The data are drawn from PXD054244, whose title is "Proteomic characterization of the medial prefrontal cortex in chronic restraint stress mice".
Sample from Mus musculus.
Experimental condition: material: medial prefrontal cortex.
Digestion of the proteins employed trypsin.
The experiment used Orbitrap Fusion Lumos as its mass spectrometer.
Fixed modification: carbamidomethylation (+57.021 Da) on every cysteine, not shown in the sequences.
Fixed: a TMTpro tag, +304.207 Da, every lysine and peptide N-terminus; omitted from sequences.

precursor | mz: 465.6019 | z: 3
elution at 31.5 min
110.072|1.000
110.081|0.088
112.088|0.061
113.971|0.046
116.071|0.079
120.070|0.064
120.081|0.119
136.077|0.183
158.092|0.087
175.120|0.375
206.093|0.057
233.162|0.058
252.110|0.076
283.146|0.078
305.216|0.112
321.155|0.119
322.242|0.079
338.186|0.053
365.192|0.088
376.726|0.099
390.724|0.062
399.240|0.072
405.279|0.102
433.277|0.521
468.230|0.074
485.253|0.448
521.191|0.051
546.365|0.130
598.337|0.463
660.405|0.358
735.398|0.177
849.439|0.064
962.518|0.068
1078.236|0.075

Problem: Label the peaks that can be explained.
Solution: 175.120 -> y1 +R, 338.186 -> y2 +Y, 485.253 -> y3 +F, 598.337 -> y4 +I, 735.398 -> y5 +H, 849.439 -> y6 +N, 962.518 -> y7 +I, 433.277 -> b1 +Q, 546.365 -> b2 +I, 660.405 -> b3 +N, 399.240 -> b4^2 +H, 158.092 -> y1-17, 321.155 -> y2-17, 468.230 -> y3-17, 390.724 -> b4-17^2, 405.279 -> a1, 252.110 -> NH internal, 365.192 -> INH internal, 110.072 -> Imm-H, 112.088 -> Imm-R-17, 120.081 -> Imm-F, 136.077 -> Imm-Y, 305.216 -> tag ion

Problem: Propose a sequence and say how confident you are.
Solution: QINHIFYR (prob. 99%)